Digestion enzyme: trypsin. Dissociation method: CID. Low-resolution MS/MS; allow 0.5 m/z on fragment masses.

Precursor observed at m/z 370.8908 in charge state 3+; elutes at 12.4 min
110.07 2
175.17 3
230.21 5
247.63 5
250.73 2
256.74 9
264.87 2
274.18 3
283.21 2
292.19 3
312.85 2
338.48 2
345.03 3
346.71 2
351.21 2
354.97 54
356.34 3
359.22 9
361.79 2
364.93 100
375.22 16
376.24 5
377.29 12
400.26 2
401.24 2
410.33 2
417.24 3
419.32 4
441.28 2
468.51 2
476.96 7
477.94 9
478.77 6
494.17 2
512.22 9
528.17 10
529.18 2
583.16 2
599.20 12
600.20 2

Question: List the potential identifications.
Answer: (tmt)-IGQAHTVR - 0.99

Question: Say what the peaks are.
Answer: Imm-H = 110.07, y1 = 175.17, y4 2+ = 256.74, y2 = 274.18, y5 2+ = 292.19, y6 2+ = 356.34, parent-H2O 3+ = 364.93, y3 = 375.22, y3 iso1 = 376.24, b2 = 400.26, b6 2+ = 419.32, y4 = 512.22, b3 = 528.17, b3 iso1 = 529.18, b4 = 599.20, b4 iso1 = 600.20

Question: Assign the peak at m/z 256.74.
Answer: The peak at m/z 256.74 is y4 2+: the last 4 residues (HTVR), charge 2+.

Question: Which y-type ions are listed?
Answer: y1, y2, y3, y4, y5 and y6.

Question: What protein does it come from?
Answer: Diacylglycerol kinase epsilon (Dgke, Q9R1C6), residues 498 to 505.

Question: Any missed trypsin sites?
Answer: None.